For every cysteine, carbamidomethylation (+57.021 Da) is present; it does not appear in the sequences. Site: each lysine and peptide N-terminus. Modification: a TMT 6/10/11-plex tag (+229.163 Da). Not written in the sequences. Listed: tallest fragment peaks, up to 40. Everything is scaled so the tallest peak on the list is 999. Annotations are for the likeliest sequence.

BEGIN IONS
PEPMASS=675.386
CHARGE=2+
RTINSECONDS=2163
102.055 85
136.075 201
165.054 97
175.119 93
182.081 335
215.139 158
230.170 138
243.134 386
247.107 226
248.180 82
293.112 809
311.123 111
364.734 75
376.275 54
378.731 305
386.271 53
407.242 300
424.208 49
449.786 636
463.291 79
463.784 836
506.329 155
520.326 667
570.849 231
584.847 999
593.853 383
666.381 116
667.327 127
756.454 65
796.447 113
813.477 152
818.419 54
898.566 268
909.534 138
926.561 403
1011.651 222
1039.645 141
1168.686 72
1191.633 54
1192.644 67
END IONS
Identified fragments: 102.055 is immonium E, 136.075 is immonium Y, 182.081 is y1, 215.139 is internal IE-CO, 230.170 is intact tag, 243.134 is internal IE, 293.112 is y2-H2O, 311.123 is y2, 378.731 is b5^2+, 386.271 is b1, 407.242 is b6^2+, 424.208 is y3, 463.784 is b7^2+, 520.326 is b8^2+, 584.847 is b9^2+, 666.381 is precursor-H2O^2+, 756.454 is b5, 796.447 is b6-NH3, 813.477 is b6, 898.566 is a7, 909.534 is b7-NH3, 926.561 is b7, 1011.651 is a8, 1039.645 is b8, 1168.686 is b9
ID: RLGAEGIIEY 99%
PTMs: only the fixed ones | Monoisotopic mass: 1348.7554 Da | Explained intensity: 75% | Backbone bonds with an ion: 6 of 9 | Species: Oceanidesulfovibrio marinus | Precursor neutral mass: 1348.757 Da | Cleavage: one end was not made by the enzyme | Residues the ladder does not order: L2-E5

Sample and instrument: The origin of the sample is Oceanidesulfovibrio marinus. The sample: run type: fraction series; strain: CS1; material: cells. Peptides were generated by digestion with trypsin. Acquisition: HCD on Q Exactive Plus.